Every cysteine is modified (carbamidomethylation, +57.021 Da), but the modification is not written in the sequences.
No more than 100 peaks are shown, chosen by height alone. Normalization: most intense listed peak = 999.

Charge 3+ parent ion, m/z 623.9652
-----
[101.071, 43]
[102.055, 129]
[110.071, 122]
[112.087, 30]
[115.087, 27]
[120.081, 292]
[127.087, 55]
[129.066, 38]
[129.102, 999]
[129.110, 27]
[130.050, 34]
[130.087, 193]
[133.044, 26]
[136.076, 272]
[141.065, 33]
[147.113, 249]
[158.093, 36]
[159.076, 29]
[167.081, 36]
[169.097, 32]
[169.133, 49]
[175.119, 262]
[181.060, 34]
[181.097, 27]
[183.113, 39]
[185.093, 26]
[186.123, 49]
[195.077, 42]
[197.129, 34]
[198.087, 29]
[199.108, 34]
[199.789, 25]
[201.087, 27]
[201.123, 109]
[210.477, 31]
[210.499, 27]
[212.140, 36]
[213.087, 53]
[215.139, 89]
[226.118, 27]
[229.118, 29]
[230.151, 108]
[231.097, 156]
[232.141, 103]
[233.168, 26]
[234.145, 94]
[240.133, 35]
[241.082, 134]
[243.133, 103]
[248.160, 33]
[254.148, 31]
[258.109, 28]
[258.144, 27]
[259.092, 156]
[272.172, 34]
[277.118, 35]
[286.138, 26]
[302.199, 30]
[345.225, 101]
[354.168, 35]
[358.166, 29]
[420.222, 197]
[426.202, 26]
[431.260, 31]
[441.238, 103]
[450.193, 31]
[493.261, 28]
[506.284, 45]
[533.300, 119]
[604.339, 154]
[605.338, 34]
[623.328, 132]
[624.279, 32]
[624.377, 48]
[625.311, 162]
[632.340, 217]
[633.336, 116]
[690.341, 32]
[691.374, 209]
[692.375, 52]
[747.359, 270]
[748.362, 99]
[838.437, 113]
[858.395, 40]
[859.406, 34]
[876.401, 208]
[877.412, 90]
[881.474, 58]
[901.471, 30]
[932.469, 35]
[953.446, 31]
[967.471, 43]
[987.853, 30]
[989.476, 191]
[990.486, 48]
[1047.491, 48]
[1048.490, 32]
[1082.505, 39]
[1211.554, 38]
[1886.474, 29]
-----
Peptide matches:
1. TKEDGKEDEFSALSGTR	0.99
Calculated mass: 1868.8752 Da
Error: -0.8 ppm
Protein match: ER membrane protein complex subunit 1 (PHATR_43900, B5Y4Q1)
Protein positions: 580-596
Taxon: Phaeodactylum tricornutum
Observed mass: 1868.874 Da
Order not shown by the fragments: T1-K2, E3-K6, S14-T16
Ions assigned: 175.119 y1+, 420.222 y4+, 533.300 y5+, 604.339 y6+, 691.374 y7+, 838.437 y8+, 967.471 y9+, 1082.505 y10+, 1211.554 y11+, 230.151 b2+, 158.093 y1-NH3+, 747.359 y14-H2O++, 876.401 y16-NH3++, 212.140 b2-H2O+, 240.133 int(LSG-H2O), 258.144 int(LSG), 102.055 imm. E, 112.087 imm. R-NH3, 120.081 imm. F, 605.338 y6+ 13C, 692.375 y7+ 13C

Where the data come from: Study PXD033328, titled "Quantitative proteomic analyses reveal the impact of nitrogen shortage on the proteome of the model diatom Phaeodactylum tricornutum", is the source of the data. Taxon: Phaeodactylum tricornutum. Conditions of this sample: strain: Pt1 CCMP2561; material: cells; time: 7 days. Digested with trypsin. The instrument in this experiment was Q Exactive HF; ions were fragmented by HCD.